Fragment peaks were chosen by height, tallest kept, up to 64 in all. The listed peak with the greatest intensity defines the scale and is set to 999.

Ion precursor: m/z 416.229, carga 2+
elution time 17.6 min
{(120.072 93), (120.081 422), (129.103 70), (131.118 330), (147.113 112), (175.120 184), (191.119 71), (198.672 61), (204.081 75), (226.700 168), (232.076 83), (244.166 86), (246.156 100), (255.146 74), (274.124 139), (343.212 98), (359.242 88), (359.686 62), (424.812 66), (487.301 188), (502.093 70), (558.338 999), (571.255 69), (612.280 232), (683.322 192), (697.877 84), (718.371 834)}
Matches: {"IC(cam)AQLAR": "99%"}
Mods: carbamidomethylation on C2
Formula: C34H62N12O10S
Calculated monoisotopic mass: 830.4433 Da
Bonds covered: 6 of 6
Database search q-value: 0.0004
Fragment matches: {"y1": 175.12, "internal-C(cam)A-CO": 204.08, "internal-C(cam)A": 232.08, "y2": 246.16, "b2": 274.12, "y3": 359.24, "y6++": 359.69, "y4": 487.30, "y5": 558.34, "y6": 718.37}

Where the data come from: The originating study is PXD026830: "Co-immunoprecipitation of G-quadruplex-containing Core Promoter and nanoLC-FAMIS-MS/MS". Material from Homo sapiens was analysed. Conditions of this sample: strain: HEK293T; material: nuclear extract; extract: pull-down with biotinylated G4-containing core promoter DNA; treatment: TMPyP4; dose: 20 µM. Enzyme used for proteolysis: trypsin. MS2 spectra: HCD, acquired on Orbitrap Exploris 480.